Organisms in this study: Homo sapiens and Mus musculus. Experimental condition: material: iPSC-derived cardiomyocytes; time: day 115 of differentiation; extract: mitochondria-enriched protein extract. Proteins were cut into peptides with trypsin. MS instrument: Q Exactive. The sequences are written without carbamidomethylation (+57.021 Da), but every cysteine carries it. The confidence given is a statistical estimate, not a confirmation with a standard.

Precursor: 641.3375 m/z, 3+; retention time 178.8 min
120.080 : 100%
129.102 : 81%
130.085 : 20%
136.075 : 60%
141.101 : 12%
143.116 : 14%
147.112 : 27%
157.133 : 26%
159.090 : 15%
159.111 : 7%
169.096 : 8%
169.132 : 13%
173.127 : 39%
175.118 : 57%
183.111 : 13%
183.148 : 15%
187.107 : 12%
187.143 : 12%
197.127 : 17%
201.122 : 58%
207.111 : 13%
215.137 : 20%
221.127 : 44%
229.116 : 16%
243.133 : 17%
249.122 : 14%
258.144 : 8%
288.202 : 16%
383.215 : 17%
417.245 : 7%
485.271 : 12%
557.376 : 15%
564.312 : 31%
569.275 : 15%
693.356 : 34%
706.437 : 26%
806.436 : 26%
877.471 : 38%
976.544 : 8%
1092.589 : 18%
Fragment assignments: 175.118 -> y1 +R, 417.245 -> y3 +LE, 564.312 -> y4 +F, 693.356 -> y5 +E, 806.436 -> y6 +L, 877.471 -> y7 +A, 976.544 -> y8 +V, 258.144 -> int SVA, 485.271 -> int KLEN, 120.080 -> immonium F
Candidates:
* QM[+15.9949]KLENVSVALEFLER [0.90]
Chemical formula: C84H140N22O27S
Theoretical neutral mass: 1920.9979 Da
Intensity explained: 32%
Backbone bonds with an ion: 7 of 15
Precursor neutral mass: 1920.991 Da
Residues whose order the peaks leave open: Q1-S8, L14-E15